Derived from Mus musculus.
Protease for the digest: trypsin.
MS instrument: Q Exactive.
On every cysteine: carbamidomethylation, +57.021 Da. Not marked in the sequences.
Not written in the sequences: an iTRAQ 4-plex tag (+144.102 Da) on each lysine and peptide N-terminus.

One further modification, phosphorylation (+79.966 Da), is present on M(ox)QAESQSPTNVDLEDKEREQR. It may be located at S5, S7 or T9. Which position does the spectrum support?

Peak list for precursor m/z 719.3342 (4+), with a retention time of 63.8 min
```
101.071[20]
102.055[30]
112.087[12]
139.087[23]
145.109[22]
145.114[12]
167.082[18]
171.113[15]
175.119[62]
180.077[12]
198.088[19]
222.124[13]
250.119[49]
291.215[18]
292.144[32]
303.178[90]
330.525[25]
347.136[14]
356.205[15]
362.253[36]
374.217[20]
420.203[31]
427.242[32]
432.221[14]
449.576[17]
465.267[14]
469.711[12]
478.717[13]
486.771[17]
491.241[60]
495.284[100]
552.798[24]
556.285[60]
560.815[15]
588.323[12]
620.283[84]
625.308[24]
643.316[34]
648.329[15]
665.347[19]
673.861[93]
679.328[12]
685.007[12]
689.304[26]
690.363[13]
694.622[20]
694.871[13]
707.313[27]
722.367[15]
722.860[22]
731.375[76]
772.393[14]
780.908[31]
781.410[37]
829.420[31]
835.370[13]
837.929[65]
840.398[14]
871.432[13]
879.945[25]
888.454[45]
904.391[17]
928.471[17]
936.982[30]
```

Site = S7; peptide = M(ox)QAESQS(ph)PTNVDLEDKEREQR. S7, not S5, is consistent with b5 at 707.313 and b6 at 835.370. The signal assigned to y13^2 at 888.454 and y14^2 at 936.982 is compatible with S7 and not with T9.

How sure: 98%
Annotation: 101.07 imm(Q); 102.06 imm(E); 112.09 imm(R-17); 145.11 whole tag; 175.12 y1; 292.14 b1; 303.18 y2; 330.53 y6^3; 356.21 b2-64; 420.20 b2; 427.24 b3-64; 432.22 y3; 449.58 y9^3; 486.77 y6-17^2; 491.24 b3; 495.28 y6^2; 552.80 y7^2; 556.29 b4-64; 588.32 y4; 620.28 b4; 643.32 b5-64; 665.35 y9-17^2; 673.86 y9^2; 689.30 b5-18; 707.31 b5; 722.37 y10-18^2; 722.86 y10-17^2; 731.38 y10^2; 772.39 y11-17^2; 780.91 y11^2; 781.41 y11^2 13C; 829.42 y12-17^2; 835.37 b6; 837.93 y12^2; 879.95 y13-17^2; 888.45 y13^2; 904.39 b7-98; 928.47 y14-17^2; 936.98 y14^2